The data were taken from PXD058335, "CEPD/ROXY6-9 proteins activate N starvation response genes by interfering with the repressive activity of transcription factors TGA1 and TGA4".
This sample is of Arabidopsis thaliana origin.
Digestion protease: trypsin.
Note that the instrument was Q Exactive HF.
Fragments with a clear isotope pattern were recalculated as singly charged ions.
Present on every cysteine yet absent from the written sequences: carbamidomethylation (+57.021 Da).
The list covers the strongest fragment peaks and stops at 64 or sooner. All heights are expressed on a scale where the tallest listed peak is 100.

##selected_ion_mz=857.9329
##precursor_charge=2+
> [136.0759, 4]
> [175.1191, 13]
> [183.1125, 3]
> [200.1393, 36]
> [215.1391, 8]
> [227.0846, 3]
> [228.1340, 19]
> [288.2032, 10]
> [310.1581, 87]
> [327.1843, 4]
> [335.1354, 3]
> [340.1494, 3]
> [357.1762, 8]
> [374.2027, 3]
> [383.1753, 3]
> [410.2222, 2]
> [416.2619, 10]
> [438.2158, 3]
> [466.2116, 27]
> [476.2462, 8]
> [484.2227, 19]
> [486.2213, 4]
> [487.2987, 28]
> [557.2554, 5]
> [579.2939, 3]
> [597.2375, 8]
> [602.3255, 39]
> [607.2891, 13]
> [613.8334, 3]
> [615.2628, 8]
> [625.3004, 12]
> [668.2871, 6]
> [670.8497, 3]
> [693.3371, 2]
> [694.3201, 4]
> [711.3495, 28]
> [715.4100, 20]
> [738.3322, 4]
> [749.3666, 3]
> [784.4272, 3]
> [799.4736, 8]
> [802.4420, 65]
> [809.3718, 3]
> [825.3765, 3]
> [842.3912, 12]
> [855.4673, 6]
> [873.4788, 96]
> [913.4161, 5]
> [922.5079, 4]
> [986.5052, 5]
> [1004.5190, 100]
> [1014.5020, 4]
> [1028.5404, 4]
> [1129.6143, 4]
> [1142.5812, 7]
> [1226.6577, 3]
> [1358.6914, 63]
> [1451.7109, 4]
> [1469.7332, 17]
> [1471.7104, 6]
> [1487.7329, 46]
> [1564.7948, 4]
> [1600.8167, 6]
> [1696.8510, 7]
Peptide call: NLEK(+226.08)MASIDAQLR (0.45) or NIEK(+226.08)MASIDAQLR (0.45)
Neutral mass: 1713.851 Da
Identified fragments, assuming the first:
175.1191 y1
200.1393 a2
228.1340 b2
288.2032 y2
340.1494 b3-NH3
357.1762 b3
416.2619 y3
466.2116 int EK(+226.08)-H2O
484.2227 int EK(+226.08)
486.2213 int K(+226.08)M
487.2987 y4
557.2554 int K(+226.08)MA
602.3255 y5
615.2628 int EK(+226.08)M
670.8497 y10-H2O++
693.3371 b4-H2O
694.3201 b4-NH3
711.3495 b4
715.4100 y6
784.4272 y7-H2O
802.4420 y7
842.3912 b5
855.4673 y8-H2O
873.4788 y8
986.5052 y9-H2O
1004.5190 y9
1358.6914 y10
1469.7332 y11-H2O
1487.7329 y11
1600.8167 y12